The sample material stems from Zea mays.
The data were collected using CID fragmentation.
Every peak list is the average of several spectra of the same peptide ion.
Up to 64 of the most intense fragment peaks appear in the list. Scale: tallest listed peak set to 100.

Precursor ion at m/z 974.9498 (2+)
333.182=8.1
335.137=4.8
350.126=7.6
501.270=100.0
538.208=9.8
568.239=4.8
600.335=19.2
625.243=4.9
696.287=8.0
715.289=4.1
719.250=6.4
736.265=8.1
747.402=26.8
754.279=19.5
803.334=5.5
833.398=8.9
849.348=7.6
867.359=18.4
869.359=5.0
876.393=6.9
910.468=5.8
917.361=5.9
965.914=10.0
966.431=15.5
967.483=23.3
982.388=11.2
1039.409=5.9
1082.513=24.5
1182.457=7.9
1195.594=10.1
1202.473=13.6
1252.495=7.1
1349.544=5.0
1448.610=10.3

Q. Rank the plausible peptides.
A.
1) YSTADSEIDGYFVPAGTR 99%

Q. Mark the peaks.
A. 501.270 y5 | 747.402 y7 | 1082.513 y10 | 967.483 y9 | 754.279 b7 | 600.335 y6 | 867.359 b8 | 966.431 p-NH3^2+ | 1202.473 b11 | 982.388 b9 | 1448.610 b13 | 1195.594 y11 | 538.208 b5 | 736.265 b7-H2O | 333.182 y3 | 849.348 b8-H2O | 1039.409 b10 | 910.468 y8 | 1349.544 b12 | 625.243 b6

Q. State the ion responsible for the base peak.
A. Identity of m/z 501.270: y5 - the last 5 residues (PAGTR), charge 1+.